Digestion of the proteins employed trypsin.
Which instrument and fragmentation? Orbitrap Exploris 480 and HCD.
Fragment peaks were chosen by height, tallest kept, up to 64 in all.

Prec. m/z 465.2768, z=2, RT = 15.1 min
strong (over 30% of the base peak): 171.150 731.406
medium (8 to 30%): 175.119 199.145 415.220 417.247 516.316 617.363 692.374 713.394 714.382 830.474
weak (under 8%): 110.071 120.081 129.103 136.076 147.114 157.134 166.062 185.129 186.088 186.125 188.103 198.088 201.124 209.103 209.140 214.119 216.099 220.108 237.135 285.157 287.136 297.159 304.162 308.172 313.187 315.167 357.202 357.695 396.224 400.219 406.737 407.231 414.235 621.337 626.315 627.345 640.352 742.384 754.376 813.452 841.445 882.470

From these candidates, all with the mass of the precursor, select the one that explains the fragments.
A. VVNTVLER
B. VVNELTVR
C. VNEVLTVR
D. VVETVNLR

A. Ion matches (b and y): 10 for A, 6 for B, 3 for C and 4 for D.

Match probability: 0.99
Explained peaks: 171.15 (a2); 175.12 (y1); 186.13 (int(VN-CO)); 188.10 (int(NT-CO)); 198.09 (int(NT-H2O)); 199.15 (b2); 201.12 (int(TV)); 214.12 (int(VN)); 216.10 (int(NT)); 287.14 (y2-NH3); 297.16 (int(VNT-H2O)); 304.16 (y2); 313.19 (b3); 315.17 (int(VNT)); 357.20 (y6-H2O 2+); 357.70 (y6-NH3 2+); 396.22 (b4-H2O); 400.22 (y3-NH3); 406.74 (y7-H2O 2+); 407.23 (y7-NH3 2+); 414.24 (b4); 417.25 (y3); 516.32 (y4); 617.36 (y5); 713.39 (y6-H2O); 714.38 (y6-NH3); 731.41 (y6); 813.45 (y7-NH3); 830.47 (y7)